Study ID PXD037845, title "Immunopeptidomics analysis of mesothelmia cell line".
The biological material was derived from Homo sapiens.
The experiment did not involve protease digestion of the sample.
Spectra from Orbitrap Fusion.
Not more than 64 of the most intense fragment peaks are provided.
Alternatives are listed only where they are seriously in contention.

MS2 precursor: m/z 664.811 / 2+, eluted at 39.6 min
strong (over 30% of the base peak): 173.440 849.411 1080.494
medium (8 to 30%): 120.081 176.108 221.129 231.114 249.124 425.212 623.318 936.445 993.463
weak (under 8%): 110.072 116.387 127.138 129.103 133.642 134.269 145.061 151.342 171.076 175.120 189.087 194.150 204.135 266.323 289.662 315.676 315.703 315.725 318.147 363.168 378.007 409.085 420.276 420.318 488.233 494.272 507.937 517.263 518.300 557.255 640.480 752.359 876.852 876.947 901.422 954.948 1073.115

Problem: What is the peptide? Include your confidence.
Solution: FTSGSPEETAFR
Confidence in the match: 99%

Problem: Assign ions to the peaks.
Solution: y7 (849.411) | y10 (1080.494) | y9 (993.463) | Imm-F (120.081) | y5 (623.318) | a2 (221.129) | y7++ (425.212) | y8 (936.445) | b2-H2O (231.114) | b2 (249.124) | y6 (752.359) | y4 (494.272) | y9-H2O++ (488.233) | y1 (175.120) | b3-H2O (318.147) | TS internal (189.087) | SG internal (145.061) | TS-H2O internal (171.076)

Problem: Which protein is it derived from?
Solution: Dynamin-like GTPase OPA1, mitochondrial (OPA1, O60313), residues 183 to 194.

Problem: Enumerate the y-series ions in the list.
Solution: y1, y4, y5, y6, y7, y8, y9 and y10.

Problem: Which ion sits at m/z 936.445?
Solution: That peak, m/z 936.445, is y8: the last 8 residues (SPEETAFR), charge 1+.